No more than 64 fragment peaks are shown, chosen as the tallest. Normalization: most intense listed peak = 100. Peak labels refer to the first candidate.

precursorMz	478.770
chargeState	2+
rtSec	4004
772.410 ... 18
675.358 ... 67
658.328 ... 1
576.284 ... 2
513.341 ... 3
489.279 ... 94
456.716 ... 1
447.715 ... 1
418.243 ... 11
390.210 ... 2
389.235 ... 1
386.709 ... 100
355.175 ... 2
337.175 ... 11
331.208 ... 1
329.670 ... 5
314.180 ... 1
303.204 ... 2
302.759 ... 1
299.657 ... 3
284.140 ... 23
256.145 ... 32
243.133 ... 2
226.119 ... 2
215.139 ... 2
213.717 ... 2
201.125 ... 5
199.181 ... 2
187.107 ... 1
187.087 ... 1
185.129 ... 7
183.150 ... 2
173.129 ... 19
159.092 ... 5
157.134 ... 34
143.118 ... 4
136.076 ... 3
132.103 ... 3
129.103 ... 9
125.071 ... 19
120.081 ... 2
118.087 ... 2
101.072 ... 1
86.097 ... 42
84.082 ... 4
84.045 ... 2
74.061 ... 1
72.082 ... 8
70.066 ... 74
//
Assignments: 118.087 [y1], 331.208 [y3], 418.243 [y4], 489.279 [y5], 675.358 [y6], 772.410 [y7], 386.709 [y7++], 185.129 [b2], 314.180 [y3-NH3], 658.328 [y6-NH3], 329.670 [y6-NH3++], 157.134 [a2], 256.145 [internal PW-CO], 284.140 [internal PW], 355.175 [internal PWA], 70.066 [immonium P], 72.082 [immonium V], 86.097 [immonium L/I], 159.092 [immonium W]
Possible identities:
1. ALPWASRGV [confident, 99%]
Modified residues: none
Calculated monoisotopic mass: 955.5240 Da
Cleavages seen: 6 of 8
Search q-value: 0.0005
Protein match: Glutaminyl-peptide cyclotransferase (QPCT, Q16769)
Protein positions: 21-29
Organism: Homo sapiens

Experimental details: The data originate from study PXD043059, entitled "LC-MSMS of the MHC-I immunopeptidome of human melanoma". The sample analysed here came from Homo sapiens. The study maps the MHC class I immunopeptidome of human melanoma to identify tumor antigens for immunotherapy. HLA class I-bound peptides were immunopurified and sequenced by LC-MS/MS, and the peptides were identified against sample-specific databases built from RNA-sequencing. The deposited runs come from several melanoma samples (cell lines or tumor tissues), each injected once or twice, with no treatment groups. Sample conditions: extract: MHC class I immunoprecipitated peptides. Protease treatment was omitted before the peptides were measured. Note that the instrument was orbitrap.